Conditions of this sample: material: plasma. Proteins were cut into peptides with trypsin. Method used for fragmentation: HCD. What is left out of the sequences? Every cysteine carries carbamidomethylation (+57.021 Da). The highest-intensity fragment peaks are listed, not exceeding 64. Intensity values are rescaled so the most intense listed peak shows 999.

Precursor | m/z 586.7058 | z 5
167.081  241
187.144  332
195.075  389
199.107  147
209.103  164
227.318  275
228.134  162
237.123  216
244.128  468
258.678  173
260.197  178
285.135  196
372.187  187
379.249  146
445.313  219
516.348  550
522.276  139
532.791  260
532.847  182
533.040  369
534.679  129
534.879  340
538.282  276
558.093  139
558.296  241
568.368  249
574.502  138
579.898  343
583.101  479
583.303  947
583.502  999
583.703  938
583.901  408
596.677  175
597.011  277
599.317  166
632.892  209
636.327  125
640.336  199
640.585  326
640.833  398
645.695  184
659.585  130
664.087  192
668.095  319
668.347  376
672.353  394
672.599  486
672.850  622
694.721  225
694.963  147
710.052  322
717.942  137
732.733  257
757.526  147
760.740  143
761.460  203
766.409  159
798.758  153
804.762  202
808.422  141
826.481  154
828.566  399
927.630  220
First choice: SGVQM(ox)NTNFFHESGLEAHVALKAGKLK
Posterior probability: 99%
Elemental formula: C129H205N37O39S
Mass error: +0.3 ppm
Explained intensity: 48%
Observed mass: 2928.493 Da
Fragment annotation: b3 244.128; y5(2+) 258.678; y2 260.197; b4 372.187; y11(3+) 379.249; y4 445.313; y5 516.348; y10(2+) 532.847; y11(2+) 568.368; parent-H2O(5+) 583.101; parent-NH3(5+) 583.303; parent-NH3(5+) M+1 583.502; parent-NH3(5+) M+2 583.703; parent-NH3(5+) M+3 583.901; y17(3+) 596.677; y17(3+) M+1 597.011; y12(2+) 632.892; y18(3+) 645.695; y19(3+) 694.721; y14(2+) 717.942; y20(3+) 732.733; y7 757.526; y15(2+) 761.460; y21(3+) 766.409; y8 828.566; y9 927.630